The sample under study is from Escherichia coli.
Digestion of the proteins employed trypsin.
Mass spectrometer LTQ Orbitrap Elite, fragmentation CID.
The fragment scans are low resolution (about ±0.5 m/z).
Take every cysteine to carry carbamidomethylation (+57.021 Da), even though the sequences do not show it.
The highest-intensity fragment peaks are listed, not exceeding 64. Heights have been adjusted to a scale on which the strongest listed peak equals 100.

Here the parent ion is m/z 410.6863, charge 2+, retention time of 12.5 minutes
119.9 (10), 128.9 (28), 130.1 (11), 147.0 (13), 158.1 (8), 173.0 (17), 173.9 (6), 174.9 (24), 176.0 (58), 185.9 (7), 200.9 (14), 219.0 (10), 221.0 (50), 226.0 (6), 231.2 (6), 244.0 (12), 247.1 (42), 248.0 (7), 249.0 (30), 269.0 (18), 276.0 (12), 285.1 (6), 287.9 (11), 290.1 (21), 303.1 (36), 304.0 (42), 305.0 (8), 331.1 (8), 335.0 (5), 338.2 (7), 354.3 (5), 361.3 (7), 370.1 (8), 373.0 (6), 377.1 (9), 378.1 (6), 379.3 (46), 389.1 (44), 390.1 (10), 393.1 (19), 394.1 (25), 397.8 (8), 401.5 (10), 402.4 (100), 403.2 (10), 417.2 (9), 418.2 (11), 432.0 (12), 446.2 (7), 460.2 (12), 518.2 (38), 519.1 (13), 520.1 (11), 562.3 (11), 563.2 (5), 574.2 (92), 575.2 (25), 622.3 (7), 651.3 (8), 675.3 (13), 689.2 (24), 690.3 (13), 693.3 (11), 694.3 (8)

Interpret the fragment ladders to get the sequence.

The precursor ion (m/z 410.6863, charge 2+) has a neutral mass of 819.358 Da.

The y ions, taken from the C-terminus, build up from water plus a proton (19.018):
y1 174.9: +155.9 = R
y2 290.1: +115.2 = D
y3 389.1: +99.0 = V
y4 460.2: +71.1 = A
y5 574.2: +114.0 = N
y6 689.2: +115.0 = D
Between the last y ion and the whole peptide (MH+): 131.2 = M

We read the b series from the N-terminus, starting from a proton (1.007):
b2 247.1: +246.1 = a gap that may be D + M, or F + V, or M(+15.99) + V (this step gives no order)
b4 432.0: +184.9 = a gap that may be A + N, or G + K/Q (this step gives no order)
Remainder from the last b ion to MH+ minus water: 370.4 = a gap, left open

Matched peptide: MDNAVDR. Calculated mass: 819.355 Da.

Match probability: 99%
Annotated peaks:
158.1 y1-NH3
174.9 y1
219.0 a2
247.1 b2
287.9 y5 2+
290.1 y2
389.1 y3
390.1 y3 iso1
401.5 precursor-H2O 2+
402.4 precursor-NH3 2+
432.0 b4
460.2 y4
574.2 y5
575.2 y5 iso1
689.2 y6
690.3 y6 iso1